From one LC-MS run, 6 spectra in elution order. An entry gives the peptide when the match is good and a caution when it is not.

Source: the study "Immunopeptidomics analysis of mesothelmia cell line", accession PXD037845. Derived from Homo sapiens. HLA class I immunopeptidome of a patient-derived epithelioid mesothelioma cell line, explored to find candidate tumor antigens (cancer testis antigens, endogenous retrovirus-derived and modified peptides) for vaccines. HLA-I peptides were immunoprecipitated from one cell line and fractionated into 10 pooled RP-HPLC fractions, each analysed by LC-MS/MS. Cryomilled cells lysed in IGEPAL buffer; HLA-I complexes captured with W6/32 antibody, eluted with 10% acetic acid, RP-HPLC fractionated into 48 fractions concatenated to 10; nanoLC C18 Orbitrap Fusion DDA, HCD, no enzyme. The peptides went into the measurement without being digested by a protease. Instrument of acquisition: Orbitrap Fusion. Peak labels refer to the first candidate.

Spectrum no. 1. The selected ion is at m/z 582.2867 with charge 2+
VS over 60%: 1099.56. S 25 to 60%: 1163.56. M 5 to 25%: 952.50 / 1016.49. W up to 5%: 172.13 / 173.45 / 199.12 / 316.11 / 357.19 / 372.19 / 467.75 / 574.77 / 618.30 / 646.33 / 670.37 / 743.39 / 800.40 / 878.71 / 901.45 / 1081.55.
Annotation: -
Sequences that fit: no peptide assigned

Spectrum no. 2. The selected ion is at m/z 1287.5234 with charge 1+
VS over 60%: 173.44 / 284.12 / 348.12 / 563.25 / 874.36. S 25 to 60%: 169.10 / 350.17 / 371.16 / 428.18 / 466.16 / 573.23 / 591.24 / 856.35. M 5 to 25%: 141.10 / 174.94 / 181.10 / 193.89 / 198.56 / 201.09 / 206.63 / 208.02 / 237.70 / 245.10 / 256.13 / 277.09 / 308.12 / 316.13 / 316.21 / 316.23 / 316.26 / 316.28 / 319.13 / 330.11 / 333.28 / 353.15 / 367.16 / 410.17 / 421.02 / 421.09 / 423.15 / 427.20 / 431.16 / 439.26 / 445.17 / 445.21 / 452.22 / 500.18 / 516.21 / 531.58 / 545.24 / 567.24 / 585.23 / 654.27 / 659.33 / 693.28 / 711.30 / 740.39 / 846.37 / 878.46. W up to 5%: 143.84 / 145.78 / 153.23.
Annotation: 201.09 (b2) | 284.12 (b3-CH4SO) | 348.12 (b3) | 350.17 (y3) | 445.17 (b4) | 452.22 (b5-CH4SO) | 516.21 (b5) | 567.24 (b6-CH4SO) | 654.27 (b7-CH4SO) | 874.36 (b9-CH4SO)
Sequences that fit:
1) AEM(ox)PADSGYPAY, probability 90%
Protein: V-type proton ATPase catalytic subunit A (ATP6V1A, P38606)

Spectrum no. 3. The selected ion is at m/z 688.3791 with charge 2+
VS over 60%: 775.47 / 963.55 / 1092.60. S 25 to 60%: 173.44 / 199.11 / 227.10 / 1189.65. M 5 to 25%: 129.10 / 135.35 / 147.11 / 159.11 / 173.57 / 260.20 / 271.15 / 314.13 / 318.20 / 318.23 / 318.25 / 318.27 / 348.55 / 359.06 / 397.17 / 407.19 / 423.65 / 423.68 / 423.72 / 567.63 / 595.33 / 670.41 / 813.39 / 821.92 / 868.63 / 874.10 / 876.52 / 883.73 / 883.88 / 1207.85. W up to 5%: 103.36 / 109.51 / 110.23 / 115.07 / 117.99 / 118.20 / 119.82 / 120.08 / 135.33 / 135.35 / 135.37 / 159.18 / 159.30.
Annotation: 120.08 (imm F) | 129.10 (y1-H2O) | 147.11 (y1) | 159.11 (a2) | 199.11 (int TP) | 227.10 (int PE) | 260.20 (y2) | 314.13 (int PES) | 595.33 (y11^2) | 775.47 (y7) | 876.52 (y8) | 963.55 (y9) | 1092.60 (y10) | 1189.65 (y11)
Sequences that fit:
1) SVPESTPFTAVLK, probability 99%
Protein: Ubiquitin-fold modifier 1 (UFM1, P61960)

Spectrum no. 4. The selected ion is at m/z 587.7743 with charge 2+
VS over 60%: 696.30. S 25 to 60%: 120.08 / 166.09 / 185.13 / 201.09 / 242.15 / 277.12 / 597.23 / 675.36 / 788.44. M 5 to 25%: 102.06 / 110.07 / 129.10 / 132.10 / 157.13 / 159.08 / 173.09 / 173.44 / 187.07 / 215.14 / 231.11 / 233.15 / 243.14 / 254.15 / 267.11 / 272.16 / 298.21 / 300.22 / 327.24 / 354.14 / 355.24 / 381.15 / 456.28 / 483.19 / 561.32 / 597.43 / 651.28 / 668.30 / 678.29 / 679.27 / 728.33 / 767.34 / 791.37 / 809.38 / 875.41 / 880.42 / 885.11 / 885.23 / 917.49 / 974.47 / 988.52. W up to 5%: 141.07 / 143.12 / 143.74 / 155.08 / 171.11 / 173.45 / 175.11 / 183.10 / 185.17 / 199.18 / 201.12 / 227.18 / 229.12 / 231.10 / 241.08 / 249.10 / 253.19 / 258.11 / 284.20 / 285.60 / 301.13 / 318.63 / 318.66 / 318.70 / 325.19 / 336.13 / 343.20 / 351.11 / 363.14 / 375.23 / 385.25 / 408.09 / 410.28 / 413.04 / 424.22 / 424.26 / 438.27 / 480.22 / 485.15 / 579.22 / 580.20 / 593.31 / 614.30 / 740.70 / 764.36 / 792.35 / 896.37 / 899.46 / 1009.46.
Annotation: 102.06 (imm E) | 110.07 (imm H) | 120.08 (imm F) | 166.09 (y1) | 277.12 (y2-H2O) | 284.20 (int VLA) | 336.13 (b3-H2O) | 354.14 (b3) | 363.14 (int HEN-H2O) | 381.15 (int HEN) | 480.22 (int HENV) | 483.19 (b4) | 579.22 (b5-H2O) | 580.20 (b5-NH3) | 597.23 (b5) | 668.30 (a6) | 678.29 (b6-H2O) | 679.27 (b6-NH3) | 696.30 (b6) | 791.37 (b7-H2O) | 792.35 (b7-NH3) | 809.38 (b7) | 880.42 (b8) | 1009.46 (b9)
Sequences that fit:
1) SEHENVLAEF, probability 98%
Protein: F-box only protein 2 (FBXO2, Q9UK22)

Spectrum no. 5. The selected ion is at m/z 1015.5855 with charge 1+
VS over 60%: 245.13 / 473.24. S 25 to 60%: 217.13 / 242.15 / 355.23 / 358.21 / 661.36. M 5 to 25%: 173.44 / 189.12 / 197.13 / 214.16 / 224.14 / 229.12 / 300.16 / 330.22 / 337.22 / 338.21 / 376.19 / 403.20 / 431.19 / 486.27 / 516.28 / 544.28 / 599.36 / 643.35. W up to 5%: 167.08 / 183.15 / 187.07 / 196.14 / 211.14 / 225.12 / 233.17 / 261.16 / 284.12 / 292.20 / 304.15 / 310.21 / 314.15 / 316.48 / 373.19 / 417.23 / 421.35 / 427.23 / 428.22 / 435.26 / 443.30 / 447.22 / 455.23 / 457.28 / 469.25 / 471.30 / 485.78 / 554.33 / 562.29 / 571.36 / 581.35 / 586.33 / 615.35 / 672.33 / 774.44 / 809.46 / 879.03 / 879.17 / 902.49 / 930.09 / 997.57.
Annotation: 189.12 (y2) | 214.16 (a2) | 242.15 (b2) | 300.16 (int IDA) | 304.15 (y3) | 355.23 (b3) | 358.21 (int IPF) | 376.19 (int FID) | 417.23 (y4) | 435.26 (b4-NH3) | 447.22 (int FIDA) | 471.30 (int LIPF) | 473.24 (int PFID) | 544.28 (int PFIDA) | 571.36 (a5) | 581.35 (b5-H2O) | 599.36 (b5) | 643.35 (y6-H2O) | 661.36 (y6) | 774.44 (y7) | 809.46 (b7-H2O) | 997.57 (prec-H2O)
Sequences that fit:
1) QLIPFIDAV, probability 90%
Protein: E3 ubiquitin-protein ligase listerin (LTN1, O94822)

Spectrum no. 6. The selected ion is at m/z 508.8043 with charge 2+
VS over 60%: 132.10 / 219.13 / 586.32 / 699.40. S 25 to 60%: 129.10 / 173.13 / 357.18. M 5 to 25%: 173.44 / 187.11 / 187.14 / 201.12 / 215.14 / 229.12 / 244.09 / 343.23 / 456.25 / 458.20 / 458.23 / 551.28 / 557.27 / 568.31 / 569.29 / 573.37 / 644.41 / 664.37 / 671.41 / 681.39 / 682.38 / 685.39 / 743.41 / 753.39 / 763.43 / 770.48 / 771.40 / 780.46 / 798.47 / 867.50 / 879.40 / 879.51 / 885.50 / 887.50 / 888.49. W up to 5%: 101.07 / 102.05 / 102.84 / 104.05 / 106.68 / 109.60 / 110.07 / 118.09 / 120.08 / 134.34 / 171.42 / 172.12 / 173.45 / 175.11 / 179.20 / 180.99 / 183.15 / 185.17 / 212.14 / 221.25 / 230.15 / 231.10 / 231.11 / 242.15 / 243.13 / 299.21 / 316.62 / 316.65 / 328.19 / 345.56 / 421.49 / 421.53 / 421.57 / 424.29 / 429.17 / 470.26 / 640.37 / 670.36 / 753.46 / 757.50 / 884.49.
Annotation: 101.07 (imm Q) | 132.10 (y1) | 187.11 (int VS) | 187.14 (int TI-CO) | 201.12 (y2-H2O) | 212.14 (b2-H2O) | 215.14 (int TI) | 219.13 (y2) | 229.12 (int DL) | 230.15 (b2) | 242.15 (int IQ) | 244.09 (int QD) | 328.19 (int DLV) | 343.23 (b3) | 357.18 (int IQD) | 456.25 (int QDLV) | 470.26 (int IQDL) | 568.31 (b5-H2O) | 569.29 (b5-NH3) | 586.32 (b5) | 671.41 (a6) | 681.39 (b6-H2O) | 682.38 (b6-NH3) | 699.40 (b6) | 770.48 (a7) | 780.46 (b7-H2O) | 798.47 (b7) | 867.50 (b8-H2O) | 885.50 (b8)
Sequences that fit:
1) KTIQDLVSL, probability 95%
Protein: Translocation protein SEC63 homolog (SEC63, Q9UGP8)